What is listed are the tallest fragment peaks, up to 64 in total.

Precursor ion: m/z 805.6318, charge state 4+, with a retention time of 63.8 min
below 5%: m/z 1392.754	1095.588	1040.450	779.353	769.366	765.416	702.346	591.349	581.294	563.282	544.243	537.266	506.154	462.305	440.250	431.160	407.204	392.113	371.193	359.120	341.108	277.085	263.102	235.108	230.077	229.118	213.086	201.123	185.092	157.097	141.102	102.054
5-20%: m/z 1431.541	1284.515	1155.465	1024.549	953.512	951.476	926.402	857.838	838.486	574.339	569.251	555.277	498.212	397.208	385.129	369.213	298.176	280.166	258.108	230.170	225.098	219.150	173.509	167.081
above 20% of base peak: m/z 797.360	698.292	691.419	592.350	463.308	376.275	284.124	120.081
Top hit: SHC(+57.02)IAEVENDEM(+15.99)PADLPSLAADFVESK(+229.16)
Probability: 0.95
PTMs: carbamidomethylation on C3, oxidation on M12 and a TMT 6/10/11-plex tag on K27
Chemical formula: C134[13C]4H216N33[15N]O50S2
Error: +0.9 ppm
Source protein: Albumin (ALB, P02768)
Fragment ions: {"y3": 592.350, "y2": 463.308, "y4": 691.419, "immonium F": 120.081, "y1": 376.275, "internal-PAD": 284.124, "b6": 698.292, "b7": 797.360, "internal-PSLAAD": 555.277, "internal-PSLA": 369.213, "b8": 926.402, "y3-H2O": 574.339, "b5": 569.251, "y5": 838.486, "b3": 385.129, "y6": 953.512, "b2": 225.098, "b4": 498.212, "tag ion": 230.170, "internal-LPS-H2O": 280.166, "internal-PADL": 397.208, "b11": 1284.515, "internal-PS-H2O": 167.081, "internal-AAD": 258.108, "internal-LPS": 298.176, "b12": 1431.541, "y7": 1024.549, "b10": 1155.465, "b15++": 857.838, "internal-EV": 229.118, "internal-DF-CO": 235.108, "internal-END": 359.120, "y8": 1095.588, "b9": 1040.450, "internal-PS": 185.092, "internal-SL": 201.123, "internal-LAAD": 371.193, "internal-EM(+15.99)": 277.085, "internal-DF": 263.102, "a7": 769.366, "y11": 1392.754, "internal-PSLAA": 440.250, "internal-END-H2O": 341.108, "internal-ND": 230.077, "internal-M(+15.99)PAD": 431.160, "internal-PADLPS": 581.294, "internal-NDEM(+15.99)": 506.154, "internal-DEM(+15.99)": 392.113, "internal-PS-CO": 157.097, "b7-H2O": 779.353, "immonium E": 102.054}

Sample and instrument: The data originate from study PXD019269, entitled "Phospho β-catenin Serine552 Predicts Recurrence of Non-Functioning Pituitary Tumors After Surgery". The sample material stems from Homo sapiens. Cleaved with trypsin. Spectra were acquired by HCD fragmentation; the instrument was LTQ Orbitrap.